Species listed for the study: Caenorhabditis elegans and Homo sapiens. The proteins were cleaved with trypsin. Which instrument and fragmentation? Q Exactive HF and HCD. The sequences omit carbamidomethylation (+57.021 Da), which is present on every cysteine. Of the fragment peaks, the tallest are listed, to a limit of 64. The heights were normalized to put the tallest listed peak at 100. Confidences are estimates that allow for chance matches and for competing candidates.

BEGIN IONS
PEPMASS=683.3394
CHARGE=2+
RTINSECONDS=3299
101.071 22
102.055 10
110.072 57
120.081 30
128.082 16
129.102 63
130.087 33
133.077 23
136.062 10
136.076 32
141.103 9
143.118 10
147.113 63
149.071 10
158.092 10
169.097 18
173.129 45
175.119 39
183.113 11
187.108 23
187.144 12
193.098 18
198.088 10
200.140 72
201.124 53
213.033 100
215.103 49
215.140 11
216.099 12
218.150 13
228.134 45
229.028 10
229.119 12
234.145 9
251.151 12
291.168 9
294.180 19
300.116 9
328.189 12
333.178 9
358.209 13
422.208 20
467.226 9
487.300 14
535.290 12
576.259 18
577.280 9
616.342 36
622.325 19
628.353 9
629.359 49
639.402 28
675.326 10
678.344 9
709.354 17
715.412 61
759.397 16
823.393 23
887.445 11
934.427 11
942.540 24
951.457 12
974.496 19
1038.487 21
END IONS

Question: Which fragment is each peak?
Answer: 147.113 [y_1], 218.150 [y_2], 422.208 [y_4], 535.290 [y_5], 622.325 [y_6], 709.354 [y_7], 823.393 [y_8], 951.457 [y_9], 1038.487 [y_10], 215.103 [b_2], 328.189 [b_3], 129.102 [y_1-H2O], 130.087 [y_1-NH3], 200.140 [y_2-H2O], 201.124 [y_2-NH3], 358.209 [y_4-CH4SO], 759.397 [y_8-CH4SO], 934.427 [y_9-NH3], 467.226 [y_9-H2O++], 974.496 [y_10-CH4SO], 187.108 [a_2], 101.071 [immonium Q]

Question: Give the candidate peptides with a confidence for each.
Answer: VDLSQNSSLGM[Oxidation]AK (confidence 0.99)

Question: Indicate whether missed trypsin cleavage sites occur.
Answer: Count: 0.